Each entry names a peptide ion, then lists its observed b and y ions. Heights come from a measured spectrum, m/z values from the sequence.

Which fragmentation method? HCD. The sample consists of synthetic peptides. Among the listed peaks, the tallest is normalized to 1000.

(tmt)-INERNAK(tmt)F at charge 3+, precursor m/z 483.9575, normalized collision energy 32
• 166.09 / 550 = y1
• 343.25 / 390 = b1
• 371.72 / 680 = b4++
• 428.75 / 280 = b5++
• 432.77 / 870 = y5++
• 457.30 / 620 = b2
• 464.26 / 190 = b6++
• 523.34 / 790 = y2
• 554.31 / 440 = y7++
• 586.34 / 880 = b3
• 594.38 / 730 = y3
• 708.42 / 1000 = y4
• 927.52 / 110 = b6

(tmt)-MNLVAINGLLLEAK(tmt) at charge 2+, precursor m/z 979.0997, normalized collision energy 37
• 361.21 / 310 = b1
• 376.28 / 510 = y1
• 447.31 / 630 = y2
• 475.25 / 700 = b2
• 576.36 / 420 = y3
• 588.34 / 940 = b3
• 687.41 / 960 = b4
• 689.44 / 390 = y4
• 758.44 / 1000 = b5
• 802.52 / 310 = y5
• 871.53 / 410 = b6
• 915.61 / 80 = y6
• 972.63 / 260 = y7
• 985.57 / 190 = b7
• 1042.59 / 240 = b8
• 1086.67 / 400 = y8
• 1155.68 / 240 = b9
• 1199.76 / 210 = y9
• 1268.76 / 150 = b10
• 1270.79 / 390 = y10
• 1369.86 / 130 = y11
• 1381.84 / 70 = b11
• 1482.95 / 40 = y12
• 1510.89 / 80 = b12
• 1581.92 / 30 = b13
• 1596.99 / 50 = y13

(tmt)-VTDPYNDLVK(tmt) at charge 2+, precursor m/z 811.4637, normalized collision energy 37
• 329.24 / 270 = b1
• 376.28 / 410 = y1
• 430.29 / 130 = b2
• 475.34 / 170 = y2
• 545.31 / 1000 = b3
• 588.43 / 270 = y3
• 642.37 / 30 = b4
• 703.46 / 70 = y4
• 805.43 / 30 = b5
• 817.50 / 70 = y5
• 919.47 / 40 = b6
• 980.56 / 30 = y6
• 1034.50 / 160 = b7
• 1077.61 / 360 = y7
• 1147.58 / 50 = b8
• 1192.64 / 20 = y8
• 1246.65 / 40 = b9
• 1293.69 / 40 = y9

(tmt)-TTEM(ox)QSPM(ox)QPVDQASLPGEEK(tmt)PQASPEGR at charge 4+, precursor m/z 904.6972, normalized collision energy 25
• 421.21 / 49 = y8++
• 458.24 / 24 = y4
• 537.62 / 98 = y13+++
• 545.27 / 24 = y5
• 561.31 / 49 = b3
• 616.30 / 49 = y6
• 708.34 / 73 = b4
• 774.40 / 171 = y20+++
• 805.92 / 659 = y13++
• 836.40 / 195 = b5
• 841.42 / 73 = y8
• 862.46 / 73 = y14++
• 898.45 / 415 = y23+++
• 905.98 / 708 = y15++
• 923.43 / 1000 = b6
• 927.46 / 49 = y24+++
• 941.50 / 219 = y16++
• 1005.53 / 171 = y17++
• 1063.04 / 244 = y18++
• 1112.57 / 49 = y19++
• 1161.10 / 829 = y20++
• 1167.52 / 73 = b8
• 1225.13 / 49 = y21++
• 1295.58 / 268 = b9
• 1347.17 / 73 = y23++

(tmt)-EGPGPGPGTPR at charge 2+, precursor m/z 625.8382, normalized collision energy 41
• 175.12 / 270 = y1
• 272.17 / 410 = y2
• 341.19 / 40 = y7++
• 359.21 / 800 = b1
• 373.22 / 40 = y3
• 416.23 / 520 = b2
• 418.22 / 10 = y9++
• 430.24 / 30 = y4
• 446.74 / 20 = y10++
• 513.29 / 100 = b3
• 527.29 / 190 = y5
• 570.31 / 870 = b4
• 584.32 / 80 = y6
• 667.36 / 60 = b5
• 681.37 / 240 = y7
• 724.38 / 940 = b6
• 738.39 / 170 = y8
• 821.44 / 20 = b7
• 835.44 / 360 = y9
• 878.46 / 250 = b8
• 892.46 / 1000 = y10
• 979.50 / 180 = b9

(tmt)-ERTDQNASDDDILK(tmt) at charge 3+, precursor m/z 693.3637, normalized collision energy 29
• 366.20 / 760 = b4++
• 376.28 / 280 = y1
• 430.23 / 80 = b5++
• 487.25 / 80 = b6++
• 489.36 / 400 = y2
• 522.77 / 150 = b7++
• 566.28 / 130 = b8++
• 602.44 / 300 = y3
• 623.80 / 700 = b9++
• 674.35 / 30 = y10++
• 681.31 / 620 = b10++
• 717.47 / 260 = y4
• 731.39 / 30 = b4
• 738.82 / 1000 = b11++
• 795.37 / 450 = b12++
• 832.50 / 240 = y5
• 851.91 / 170 = b13++
• 860.44 / 30 = y13++
• 947.52 / 90 = y6
• 1034.56 / 110 = y7
• 1347.70 / 150 = y10

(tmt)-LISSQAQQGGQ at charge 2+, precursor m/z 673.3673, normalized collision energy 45
• 147.08 / 390 = y1
• 204.10 / 120 = y2
• 261.12 / 40 = y3
• 343.25 / 1000 = b1
• 456.34 / 680 = b2
• 543.37 / 540 = b3
• 630.40 / 360 = b4
• 758.46 / 430 = b5
• 829.50 / 140 = b6
• 957.56 / 40 = b7

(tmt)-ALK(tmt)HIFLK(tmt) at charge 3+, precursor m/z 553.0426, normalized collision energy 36
• 301.21 / 180 = b1
• 376.28 / 920 = y1
• 386.28 / 320 = b3++
• 414.29 / 150 = b2
• 454.81 / 1000 = b4++
• 489.36 / 380 = y2
• 511.35 / 590 = b5++
• 584.88 / 340 = b6++
• 622.42 / 150 = y6++
• 636.43 / 950 = y3
• 641.43 / 210 = b7++
• 678.96 / 160 = y7++
• 749.51 / 410 = y4
• 771.55 / 60 = b3
• 886.57 / 240 = y5
• 908.61 / 70 = b4

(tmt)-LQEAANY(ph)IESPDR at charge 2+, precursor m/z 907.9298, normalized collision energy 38
• 175.12 / 1000 = y1
• 290.15 / 50 = y2
• 343.25 / 750 = b1
• 387.20 / 390 = y3
• 471.31 / 470 = b2
• 474.23 / 790 = y4
• 600.36 / 490 = b3
• 603.27 / 110 = y5
• 671.39 / 380 = b4
• 716.36 / 70 = y6
• 742.43 / 300 = b5
• 856.47 / 320 = b6
• 959.39 / 40 = y7
• 1073.43 / 60 = y8
• 1099.50 / 240 = b7
• 1144.47 / 160 = y9
• 1212.59 / 110 = b8
• 1215.50 / 190 = y10
• 1341.63 / 110 = b9
• 1344.55 / 50 = y11
• 1428.66 / 40 = b10
• 1640.74 / 110 = b12

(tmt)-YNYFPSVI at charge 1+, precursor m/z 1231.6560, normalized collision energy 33
• 231.17 / 20 = y2
• 393.23 / 210 = b1
• 415.26 / 90 = y4
• 507.28 / 560 = b2
• 562.32 / 30 = y5
• 670.34 / 1000 = b3
• 817.41 / 870 = b4
• 914.46 / 40 = b5
• 1001.49 / 110 = b6
• 1100.56 / 70 = b7

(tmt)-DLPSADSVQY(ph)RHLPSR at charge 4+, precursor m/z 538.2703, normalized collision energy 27
• 175.12 / 40 = y1
• 345.20 / 100 = b1
• 359.20 / 350 = y3
• 379.52 / 30 = y8+++
• 412.54 / 70 = y9+++
• 441.55 / 390 = y10+++
• 458.28 / 1000 = b2
• 472.29 / 60 = y4
• 479.89 / 300 = y11+++
• 503.57 / 310 = y12+++
• 504.74 / 140 = y7++
• 560.26 / 350 = b12+++
• 564.93 / 180 = y14+++
• 568.77 / 610 = y8++
• 597.96 / 160 = b13+++
• 618.31 / 300 = y9++
• 642.37 / 390 = b4
• 661.82 / 590 = y10++
• 713.40 / 140 = b5
• 719.34 / 760 = y11++
• 754.85 / 360 = y12++
• 798.37 / 330 = y13++
• 828.43 / 120 = b6
• 839.89 / 50 = b12++
• 846.90 / 20 = y14++
• 915.46 / 60 = b7

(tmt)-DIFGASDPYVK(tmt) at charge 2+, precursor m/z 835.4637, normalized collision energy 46
• 345.20 / 1000 = b1
• 376.28 / 210 = y1
• 458.28 / 220 = b2
• 475.34 / 100 = y2
• 605.35 / 130 = b3
• 638.41 / 30 = y3
• 662.37 / 160 = b4
• 663.37 / 20 = y10++
• 733.41 / 60 = b5
• 735.46 / 100 = y4
• 820.44 / 20 = b6
• 935.47 / 80 = b7